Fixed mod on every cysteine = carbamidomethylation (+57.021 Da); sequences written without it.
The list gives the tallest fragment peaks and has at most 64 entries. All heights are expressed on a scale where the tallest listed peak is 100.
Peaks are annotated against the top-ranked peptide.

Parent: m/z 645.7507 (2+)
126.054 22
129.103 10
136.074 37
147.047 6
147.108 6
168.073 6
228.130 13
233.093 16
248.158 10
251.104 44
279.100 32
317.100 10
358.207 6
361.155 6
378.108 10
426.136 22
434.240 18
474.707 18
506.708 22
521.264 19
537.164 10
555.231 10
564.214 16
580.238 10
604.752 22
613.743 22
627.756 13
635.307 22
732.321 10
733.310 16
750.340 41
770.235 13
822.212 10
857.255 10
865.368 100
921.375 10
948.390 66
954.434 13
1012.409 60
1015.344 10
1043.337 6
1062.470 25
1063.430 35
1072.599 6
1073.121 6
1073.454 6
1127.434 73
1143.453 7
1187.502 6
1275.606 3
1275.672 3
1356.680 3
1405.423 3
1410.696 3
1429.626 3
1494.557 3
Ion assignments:
- y1-H2O, 129.10
- imm Y, 136.07
- y2, 248.16
- a2, 251.10
- b2, 279.10
- b3, 426.14
- y3, 434.24
- y8-CH4SO(2+), 474.71
- y8(2+), 506.71
- y4, 521.26
- y9(2+), 564.21
- y5, 635.31
- y6-H2O, 732.32
- y6-NH3, 733.31
- y6, 750.34
- b6, 770.24
- b7, 857.26
- y7, 865.37
- y8, 1012.41
- a8, 1015.34
- b8, 1043.34
- y9-CH4SO, 1063.43
- y9, 1127.43
Top candidate: YDM[+15.9949]DDNSWTK - very strong, 99%
Modified residues: oxidation on M3 | Elemental formula: C54H75N13O22S | Calculated monoisotopic mass: 1289.4870 Da | Precursor mass error: -0.1 ppm | Matched intensity: 64% | Cleavages seen: 8 of 9 | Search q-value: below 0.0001 | Species: Sus scrofa | Neutral mass: 1289.487 Da

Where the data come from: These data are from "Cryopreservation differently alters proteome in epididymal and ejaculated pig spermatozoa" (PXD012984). The origin of the sample is Sus scrofa domesticus. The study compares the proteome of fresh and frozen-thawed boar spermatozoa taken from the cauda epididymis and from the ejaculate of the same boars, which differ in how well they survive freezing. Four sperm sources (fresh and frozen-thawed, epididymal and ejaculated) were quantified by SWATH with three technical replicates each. Sperm pellets extracted in urea/thiourea/CHAPS buffer, cleaned by 1D SDS-PAGE, in-gel trypsin digestion; nanoLC C18 180 min gradient on TripleTOF 5600, data-dependent acquisition for the spectral library and SWATH for quantification. Recorded for this sample: material: spermatozoa. Proteins were subjected to digestion with trypsin. Run on TripleTOF 5600.